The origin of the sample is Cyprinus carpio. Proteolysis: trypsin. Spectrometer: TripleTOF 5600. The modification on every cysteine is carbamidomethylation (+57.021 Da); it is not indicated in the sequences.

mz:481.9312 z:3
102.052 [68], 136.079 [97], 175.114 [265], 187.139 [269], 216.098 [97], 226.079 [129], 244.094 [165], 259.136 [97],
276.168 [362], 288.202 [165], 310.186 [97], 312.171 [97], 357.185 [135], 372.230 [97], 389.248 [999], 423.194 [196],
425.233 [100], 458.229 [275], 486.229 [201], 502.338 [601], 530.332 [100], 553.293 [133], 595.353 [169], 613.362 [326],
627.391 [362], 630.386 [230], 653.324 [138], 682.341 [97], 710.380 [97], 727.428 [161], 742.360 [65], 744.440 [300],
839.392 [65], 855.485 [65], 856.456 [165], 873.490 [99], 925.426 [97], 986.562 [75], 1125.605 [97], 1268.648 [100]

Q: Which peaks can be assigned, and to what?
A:
- y2, 276.17
- y3, 389.25
- y4, 502.34
- y5, 630.39
- y6, 744.44
- y7, 873.49
- y8, 986.56
- b4, 458.23
- y2-NH3, 259.14
- y3-NH3, 372.23
- y5-NH3, 613.36
- y7-NH3, 856.46
- b5-H2O, 553.29
- b6-H2O, 682.34
- b8-NH3, 925.43
- internal NE-CO, 216.10
- internal NE, 244.09

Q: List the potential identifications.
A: TINEIENQILTR 99%

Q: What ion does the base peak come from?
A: Ion: y3. m/z: 389.248. Corresponds to the last 3 residues (LTR), charge 1+.

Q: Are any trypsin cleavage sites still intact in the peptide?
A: The peptide contains none.

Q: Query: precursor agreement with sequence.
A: The theoretical value, m/z 481.9316, yields a relative error of -0.8 ppm.